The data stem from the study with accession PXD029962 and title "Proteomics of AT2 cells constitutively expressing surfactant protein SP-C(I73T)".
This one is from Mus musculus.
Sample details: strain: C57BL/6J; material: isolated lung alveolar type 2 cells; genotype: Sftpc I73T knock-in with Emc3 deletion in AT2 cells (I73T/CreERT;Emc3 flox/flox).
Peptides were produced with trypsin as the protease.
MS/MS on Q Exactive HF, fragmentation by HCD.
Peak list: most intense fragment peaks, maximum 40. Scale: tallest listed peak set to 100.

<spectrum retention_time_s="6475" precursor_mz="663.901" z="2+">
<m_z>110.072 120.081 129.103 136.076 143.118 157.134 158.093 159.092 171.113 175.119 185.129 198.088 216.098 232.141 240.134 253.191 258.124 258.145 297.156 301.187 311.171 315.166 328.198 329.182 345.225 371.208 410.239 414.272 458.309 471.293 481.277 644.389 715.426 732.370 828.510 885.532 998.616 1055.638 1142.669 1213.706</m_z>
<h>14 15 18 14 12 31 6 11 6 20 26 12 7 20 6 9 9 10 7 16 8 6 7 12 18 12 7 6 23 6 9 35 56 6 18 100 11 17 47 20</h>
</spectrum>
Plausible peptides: {"IASGLGLAWIIGR": 0.99}
Chemical formula: C62H103N17O15
Calculated monoisotopic mass: 1325.7820 Da
Explained intensity: 85%
Organism: Mus musculus
Marked peaks: y8 = 885.532 | y6 = 715.426 | y11 = 1142.669 | y5 = 644.389 | a2 = 157.134 | b2 = 185.129 | y4 = 458.309 | y1 = 175.119 | y2 = 232.141 | y12 = 1213.706 | y7 = 828.510 | y3 = 345.225 | y10 = 1055.638 | a4 = 301.187 | int. ASG-18 = 198.088 | b4 = 329.182 | int. LAW = 371.208 | int. GL-28 = 143.118 | y9 = 998.616 | immonium W = 159.092 | int. SGL = 258.145 | b6-18 = 481.277 | int. AW = 258.124 | b4-18 = 311.171 | int. ASG = 216.098 | y3-17 = 328.198 | y1-17 = 158.093 | int. GL = 171.113 | int. SGL-18 = 240.134 | int. SGLG = 315.166